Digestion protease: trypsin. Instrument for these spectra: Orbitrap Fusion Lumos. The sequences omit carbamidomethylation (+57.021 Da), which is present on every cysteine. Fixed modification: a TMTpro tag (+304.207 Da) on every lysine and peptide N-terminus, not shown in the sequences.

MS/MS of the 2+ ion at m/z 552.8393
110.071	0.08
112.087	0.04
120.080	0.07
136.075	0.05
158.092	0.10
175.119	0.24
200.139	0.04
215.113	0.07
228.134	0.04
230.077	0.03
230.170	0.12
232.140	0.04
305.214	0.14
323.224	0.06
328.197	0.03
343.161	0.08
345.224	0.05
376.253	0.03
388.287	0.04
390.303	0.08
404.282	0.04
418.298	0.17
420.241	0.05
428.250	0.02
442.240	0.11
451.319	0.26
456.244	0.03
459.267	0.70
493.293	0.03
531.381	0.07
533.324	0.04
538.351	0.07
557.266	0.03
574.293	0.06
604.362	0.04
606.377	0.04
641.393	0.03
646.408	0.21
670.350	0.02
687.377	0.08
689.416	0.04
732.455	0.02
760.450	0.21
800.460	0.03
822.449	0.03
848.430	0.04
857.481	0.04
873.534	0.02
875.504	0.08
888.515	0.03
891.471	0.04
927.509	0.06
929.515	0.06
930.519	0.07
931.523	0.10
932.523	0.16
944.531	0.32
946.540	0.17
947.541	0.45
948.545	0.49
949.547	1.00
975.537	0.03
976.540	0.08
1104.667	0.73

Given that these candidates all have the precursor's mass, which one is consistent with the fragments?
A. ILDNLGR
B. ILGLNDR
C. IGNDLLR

(A)

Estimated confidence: 0.99
Labelled peaks: 1104.667 -> p+, 459.267 -> y4+, 175.119 -> y1+, 646.408 -> b3+, 760.450 -> b4+, 418.298 -> b1+, 305.214 -> cleaved tag, 442.240 -> y4-NH3+, 158.092 -> y1-NH3+, 390.303 -> a1+, 687.377 -> y6+, 343.161 -> internal LDN, 531.381 -> b2+, 215.113 -> y2-NH3+, 574.293 -> y5+, 345.224 -> y3+, 232.140 -> y2+, 112.087 -> imm(R-NH3), 557.266 -> y5-NH3+, 328.197 -> y3-NH3+, 456.244 -> internal LDNL, 732.455 -> a4+, 670.350 -> y6-NH3+, 873.534 -> b5+